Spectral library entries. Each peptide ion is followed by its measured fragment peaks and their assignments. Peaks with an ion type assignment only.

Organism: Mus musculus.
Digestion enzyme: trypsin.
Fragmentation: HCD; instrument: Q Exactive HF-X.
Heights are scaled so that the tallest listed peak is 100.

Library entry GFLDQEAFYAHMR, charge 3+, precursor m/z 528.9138
120.081 100 immonium F
136.076 19 immonium Y
175.119 18 y(1)
177.102 95 a(2)
201.123 13 int. LD-CO
205.097 28 b(2)
229.118 9 int. LD
244.093 25 int. DQ
306.159 10 y(2)
357.175 6 int. LDQ
373.133 9 int. DQE
412.697 4 y(6)(2+)
443.218 16 y(3)
514.251 26 y(4)
568.256 14 y(9)-NH3(2+)
677.318 35 y(5)
824.386 30 y(6)
895.423 29 y(7)
1024.466 17 y(8)
Chance of being right: 99%